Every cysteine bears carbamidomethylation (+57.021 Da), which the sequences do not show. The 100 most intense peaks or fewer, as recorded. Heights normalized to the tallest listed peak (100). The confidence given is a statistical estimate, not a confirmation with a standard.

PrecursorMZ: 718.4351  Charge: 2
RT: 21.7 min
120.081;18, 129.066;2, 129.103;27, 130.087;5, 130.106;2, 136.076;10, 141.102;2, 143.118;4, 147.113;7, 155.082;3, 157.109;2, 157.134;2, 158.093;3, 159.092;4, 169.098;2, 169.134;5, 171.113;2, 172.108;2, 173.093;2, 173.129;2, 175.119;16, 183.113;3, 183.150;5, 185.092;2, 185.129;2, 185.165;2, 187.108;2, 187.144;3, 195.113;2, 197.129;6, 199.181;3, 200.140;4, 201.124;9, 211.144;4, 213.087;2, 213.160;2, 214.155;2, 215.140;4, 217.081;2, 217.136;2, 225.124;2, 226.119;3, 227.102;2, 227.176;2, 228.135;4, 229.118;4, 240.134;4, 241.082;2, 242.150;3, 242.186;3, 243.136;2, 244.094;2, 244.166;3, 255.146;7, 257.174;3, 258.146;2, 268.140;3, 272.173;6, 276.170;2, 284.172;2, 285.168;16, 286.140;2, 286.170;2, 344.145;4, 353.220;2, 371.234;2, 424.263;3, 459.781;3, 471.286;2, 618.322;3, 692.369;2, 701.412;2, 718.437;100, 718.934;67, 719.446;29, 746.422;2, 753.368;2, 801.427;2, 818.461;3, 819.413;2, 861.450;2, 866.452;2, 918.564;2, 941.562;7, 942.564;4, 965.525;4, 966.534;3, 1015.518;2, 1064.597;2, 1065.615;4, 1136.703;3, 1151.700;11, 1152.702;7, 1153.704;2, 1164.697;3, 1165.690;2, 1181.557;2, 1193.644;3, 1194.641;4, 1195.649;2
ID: AGRPLPAALAFVPR
Confidence: 0.99
Modifications: none | Molecular formula: C67H110N20O15 | Precursor mass error: +6.7 ppm | Matched intensity: 54% | Bonds covered: 8 of 13 | Protein: E3 ubiquitin-protein ligase HECTD3 (HECTD3, Q5T447) | Protein's organism: Homo sapiens | Stretches of unproven order: A1-G2, P4-L5, P6-L9
Labelled peaks: [(120.081, "immonium F"), (129.066, "b2"), (157.109, "y1-H2O"), (158.093, "y1-NH3"), (175.119, "y1"), (240.134, "internal PAA"), (255.146, "y2-NH3"), (257.174, "a3"), (268.140, "b3-NH3"), (272.173, "y2"), (285.168, "b3"), (286.170, "b3 isotope"), (353.220, "internal LPAA"), (424.263, "b9++"), (459.781, "b10++"), (471.286, "y9++"), (718.437, "precursor++"), (718.934, "precursor++ isotope"), (918.564, "b10"), (941.562, "y9"), (942.564, "y9 isotope"), (1065.615, "b11"), (1136.703, "a12"), (1151.700, "y11"), (1152.702, "y11 isotope"), (1153.704, "y11 2nd isotope"), (1164.697, "b12"), (1165.690, "b12 isotope")]

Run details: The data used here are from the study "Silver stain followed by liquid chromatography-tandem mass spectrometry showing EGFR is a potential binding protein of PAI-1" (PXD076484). The sample derives from Homo sapiens. Experimental condition: strain: Panc-1; material: pancreatic ductal adenocarcinoma cells; treatment: pull-down with bait Flag-PAI-1; extract: anti-Flag immunoprecipitate. The protein sample was treated with trypsin for digestion. Instrument = Q Exactive Plus; fragmentation = HCD.